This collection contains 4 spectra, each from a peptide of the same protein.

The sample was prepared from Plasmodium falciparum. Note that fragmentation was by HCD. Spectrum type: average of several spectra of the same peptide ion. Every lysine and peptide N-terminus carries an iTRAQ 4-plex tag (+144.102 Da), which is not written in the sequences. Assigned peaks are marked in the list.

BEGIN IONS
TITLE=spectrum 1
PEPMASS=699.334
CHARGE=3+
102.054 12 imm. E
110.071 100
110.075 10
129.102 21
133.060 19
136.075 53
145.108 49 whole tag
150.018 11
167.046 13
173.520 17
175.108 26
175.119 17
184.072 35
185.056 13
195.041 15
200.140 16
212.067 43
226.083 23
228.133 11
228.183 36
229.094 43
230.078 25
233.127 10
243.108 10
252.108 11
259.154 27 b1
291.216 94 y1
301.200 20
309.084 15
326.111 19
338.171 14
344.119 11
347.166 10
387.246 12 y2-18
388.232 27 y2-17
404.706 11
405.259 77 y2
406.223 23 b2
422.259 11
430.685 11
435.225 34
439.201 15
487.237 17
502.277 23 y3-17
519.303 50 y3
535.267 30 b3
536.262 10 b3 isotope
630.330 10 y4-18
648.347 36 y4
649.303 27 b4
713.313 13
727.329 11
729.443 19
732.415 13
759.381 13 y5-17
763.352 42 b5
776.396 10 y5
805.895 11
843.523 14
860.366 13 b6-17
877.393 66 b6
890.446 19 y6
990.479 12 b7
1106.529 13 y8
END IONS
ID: NFENNNLSENQENNK, 0.99

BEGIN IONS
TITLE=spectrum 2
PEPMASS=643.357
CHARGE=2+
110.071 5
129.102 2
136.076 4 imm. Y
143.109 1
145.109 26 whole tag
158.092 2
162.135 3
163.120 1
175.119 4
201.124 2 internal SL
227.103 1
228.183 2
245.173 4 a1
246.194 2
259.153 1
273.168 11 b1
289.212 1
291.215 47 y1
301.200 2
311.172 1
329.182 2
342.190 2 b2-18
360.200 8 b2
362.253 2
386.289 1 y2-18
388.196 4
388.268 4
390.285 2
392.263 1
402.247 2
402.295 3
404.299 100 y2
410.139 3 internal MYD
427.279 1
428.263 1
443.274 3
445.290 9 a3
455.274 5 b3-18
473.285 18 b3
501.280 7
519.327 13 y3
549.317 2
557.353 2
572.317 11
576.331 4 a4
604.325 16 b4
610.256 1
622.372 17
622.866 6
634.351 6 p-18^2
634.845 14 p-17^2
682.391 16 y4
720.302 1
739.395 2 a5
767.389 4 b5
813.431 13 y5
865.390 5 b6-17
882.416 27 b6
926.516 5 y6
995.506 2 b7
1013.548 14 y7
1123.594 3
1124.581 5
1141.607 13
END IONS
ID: QSLMYDIK, 0.99

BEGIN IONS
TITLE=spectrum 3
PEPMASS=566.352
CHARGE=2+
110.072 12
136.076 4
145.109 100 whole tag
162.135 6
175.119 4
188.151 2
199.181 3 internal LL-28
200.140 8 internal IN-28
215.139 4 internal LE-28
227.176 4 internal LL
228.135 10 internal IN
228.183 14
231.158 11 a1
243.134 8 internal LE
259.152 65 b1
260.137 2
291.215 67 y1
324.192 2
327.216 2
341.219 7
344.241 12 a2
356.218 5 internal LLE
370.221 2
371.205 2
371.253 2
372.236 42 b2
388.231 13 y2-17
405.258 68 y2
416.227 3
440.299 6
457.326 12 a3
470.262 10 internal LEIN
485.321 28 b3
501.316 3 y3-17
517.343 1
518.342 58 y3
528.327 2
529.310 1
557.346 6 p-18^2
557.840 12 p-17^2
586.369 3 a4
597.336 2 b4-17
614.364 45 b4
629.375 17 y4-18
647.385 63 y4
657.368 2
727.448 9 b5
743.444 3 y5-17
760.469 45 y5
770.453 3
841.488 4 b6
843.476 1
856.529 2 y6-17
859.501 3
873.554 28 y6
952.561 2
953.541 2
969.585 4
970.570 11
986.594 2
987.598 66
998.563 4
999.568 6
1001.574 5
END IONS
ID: NLLEINK, 0.99

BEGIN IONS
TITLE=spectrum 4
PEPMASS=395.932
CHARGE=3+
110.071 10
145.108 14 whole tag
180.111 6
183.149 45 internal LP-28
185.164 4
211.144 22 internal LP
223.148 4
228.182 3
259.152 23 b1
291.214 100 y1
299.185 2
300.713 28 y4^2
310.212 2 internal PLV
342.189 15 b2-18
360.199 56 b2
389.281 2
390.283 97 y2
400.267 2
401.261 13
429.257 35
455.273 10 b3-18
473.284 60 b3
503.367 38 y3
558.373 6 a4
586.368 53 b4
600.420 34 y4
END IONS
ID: NTLLPLVK, 0.99

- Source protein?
  Aminopeptidase P (APP, A0A144A2H0).

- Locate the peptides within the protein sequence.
  NFENNNLSENQENNK (84-98), QSLMYDIK (330-337), NLLEINK (400-406), NTLLPLVK (744-751).

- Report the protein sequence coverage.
  They account for 38 of the protein's 777 residues (5%).